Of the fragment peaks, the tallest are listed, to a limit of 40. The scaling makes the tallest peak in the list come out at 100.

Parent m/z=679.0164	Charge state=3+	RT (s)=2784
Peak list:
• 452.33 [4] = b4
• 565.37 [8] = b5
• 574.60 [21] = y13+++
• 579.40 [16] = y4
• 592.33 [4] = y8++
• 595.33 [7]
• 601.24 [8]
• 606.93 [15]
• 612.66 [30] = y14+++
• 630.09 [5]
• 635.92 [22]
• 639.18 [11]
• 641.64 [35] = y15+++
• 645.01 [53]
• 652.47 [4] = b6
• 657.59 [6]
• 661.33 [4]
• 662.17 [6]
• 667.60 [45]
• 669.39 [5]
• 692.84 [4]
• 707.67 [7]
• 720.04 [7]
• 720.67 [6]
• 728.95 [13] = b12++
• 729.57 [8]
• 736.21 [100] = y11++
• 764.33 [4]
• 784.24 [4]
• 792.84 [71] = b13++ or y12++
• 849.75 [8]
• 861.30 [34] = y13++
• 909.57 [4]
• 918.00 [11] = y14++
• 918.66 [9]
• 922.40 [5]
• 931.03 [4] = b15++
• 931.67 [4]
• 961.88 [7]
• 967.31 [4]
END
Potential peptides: {"LSNHISSLFRE(cam)DQIYR": "35%", "LSNHISSLFRED(cam)QIYR": "25%"}
The fragments leave the site open.
Neutral mass: 2034.027 Da

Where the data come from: The biological material was derived from Homo sapiens. The HEK293T-expressed variants and wild-type G6PD were grown with or without lysine deacetylase inhibitors, and LC-MS/MS was used to confirm the site-specific acetylation and look for other acetylation sites. Recorded for this sample: genotype: G6PD site-specific acetyl-lysine K89; extract: in-gel trypsin digest of G6PD band. Peptides were produced with trypsin as the protease. Spectra were recorded on LTQ Orbitrap using CID fragmentation. The fragment scans are low resolution (about ±0.5 m/z).